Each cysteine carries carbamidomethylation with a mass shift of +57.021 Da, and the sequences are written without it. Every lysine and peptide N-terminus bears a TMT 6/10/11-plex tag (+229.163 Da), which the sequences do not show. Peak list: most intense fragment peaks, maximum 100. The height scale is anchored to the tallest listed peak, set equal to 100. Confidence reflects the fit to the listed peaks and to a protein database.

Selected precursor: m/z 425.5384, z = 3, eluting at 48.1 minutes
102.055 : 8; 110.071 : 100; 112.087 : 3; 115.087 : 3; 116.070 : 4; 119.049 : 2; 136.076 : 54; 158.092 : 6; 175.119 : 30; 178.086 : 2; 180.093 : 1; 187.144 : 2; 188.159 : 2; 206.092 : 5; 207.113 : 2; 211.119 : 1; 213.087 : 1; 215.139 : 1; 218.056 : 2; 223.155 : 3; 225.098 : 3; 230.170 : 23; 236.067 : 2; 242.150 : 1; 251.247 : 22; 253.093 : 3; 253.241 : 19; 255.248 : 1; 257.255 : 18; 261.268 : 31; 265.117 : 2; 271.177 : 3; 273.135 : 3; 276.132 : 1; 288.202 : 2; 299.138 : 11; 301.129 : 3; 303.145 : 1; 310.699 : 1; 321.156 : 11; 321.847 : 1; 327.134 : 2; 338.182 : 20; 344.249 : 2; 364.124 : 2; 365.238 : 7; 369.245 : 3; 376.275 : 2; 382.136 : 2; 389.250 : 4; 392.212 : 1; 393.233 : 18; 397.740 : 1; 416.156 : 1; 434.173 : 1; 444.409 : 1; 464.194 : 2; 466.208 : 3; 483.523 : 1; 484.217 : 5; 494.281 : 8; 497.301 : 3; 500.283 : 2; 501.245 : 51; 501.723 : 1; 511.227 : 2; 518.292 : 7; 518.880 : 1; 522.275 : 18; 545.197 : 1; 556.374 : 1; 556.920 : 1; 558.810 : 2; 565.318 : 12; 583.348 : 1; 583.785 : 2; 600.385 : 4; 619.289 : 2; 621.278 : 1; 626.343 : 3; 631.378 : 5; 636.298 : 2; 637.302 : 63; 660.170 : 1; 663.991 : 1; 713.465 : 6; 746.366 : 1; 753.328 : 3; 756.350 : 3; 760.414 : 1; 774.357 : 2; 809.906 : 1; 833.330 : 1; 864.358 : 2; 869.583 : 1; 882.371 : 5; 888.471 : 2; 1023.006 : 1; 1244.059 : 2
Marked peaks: y1 175.12, y2 338.18, y3 501.25, y5 753.33, y6 882.37, b1 393.23, b2 522.28, b3 637.30, b4 774.36, y1-NH3 158.09, y2-NH3 321.16, y3-NH3 484.22, y4-NH3 621.28, y6-H2O 864.36, b3-H2O 619.29, b4-H2O 756.35, a1 365.24, a2 494.28, a4 746.37, internal DH-CO 225.10, internal DH 253.09, internal HY-CO 273.14, internal YY-CO 299.14, internal HY 301.13, internal YY 327.13, internal EDH-H2O 364.12, internal EDH 382.14, internal DHY 416.16, internal HYY 464.19, internal EDHY 545.20, Imm-E 102.06, Imm-H 110.07, Imm-R-NH3 112.09, Imm-Y 136.08, intact tag 230.17
First choice: YEDHYYR (confident, 99%)
Formula: C56[13C]4H80N13[15N]O17 | Precursor mass error: +0.3 ppm | Backbone bonds with an ion: 6 of 6 | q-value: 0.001 | Stretches of unproven order: none

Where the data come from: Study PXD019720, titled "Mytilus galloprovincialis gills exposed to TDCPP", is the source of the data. The sample was taken from Mytilus galloprovincialis. Digestion protease: trypsin. The peptides were measured on LTQ Orbitrap Elite.